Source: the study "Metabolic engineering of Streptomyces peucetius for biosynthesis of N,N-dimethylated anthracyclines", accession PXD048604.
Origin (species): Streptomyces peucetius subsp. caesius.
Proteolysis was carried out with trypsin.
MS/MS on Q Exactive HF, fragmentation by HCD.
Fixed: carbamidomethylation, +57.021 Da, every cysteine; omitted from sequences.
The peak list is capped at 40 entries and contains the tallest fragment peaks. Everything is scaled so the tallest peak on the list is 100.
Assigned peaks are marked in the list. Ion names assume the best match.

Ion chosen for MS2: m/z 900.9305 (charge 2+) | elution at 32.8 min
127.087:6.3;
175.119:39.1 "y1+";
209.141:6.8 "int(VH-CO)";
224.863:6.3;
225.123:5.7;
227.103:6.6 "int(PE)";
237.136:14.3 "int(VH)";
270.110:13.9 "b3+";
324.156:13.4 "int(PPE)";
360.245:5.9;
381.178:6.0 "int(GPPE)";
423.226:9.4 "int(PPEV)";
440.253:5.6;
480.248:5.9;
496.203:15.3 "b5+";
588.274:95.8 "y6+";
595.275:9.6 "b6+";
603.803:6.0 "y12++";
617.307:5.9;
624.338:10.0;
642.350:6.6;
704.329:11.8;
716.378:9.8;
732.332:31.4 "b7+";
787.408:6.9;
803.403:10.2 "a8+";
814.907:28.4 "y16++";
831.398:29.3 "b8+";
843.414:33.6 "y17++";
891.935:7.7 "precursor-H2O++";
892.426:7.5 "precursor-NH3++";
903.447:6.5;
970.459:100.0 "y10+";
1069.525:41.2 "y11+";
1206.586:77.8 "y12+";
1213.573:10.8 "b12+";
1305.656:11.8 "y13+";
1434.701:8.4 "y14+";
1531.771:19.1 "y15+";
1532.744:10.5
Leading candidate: DGPPEVHVAPVDGGPSDR (99%)
PTMs: none; Formula: C76H117N23O28; Calculated monoisotopic mass: 1799.8438 Da; Error: +1.4 ppm; Share of listed intensity explained: 86%; Bond coverage: 10 of 17; Residues the ladder does not order: A9-D12, G13-D17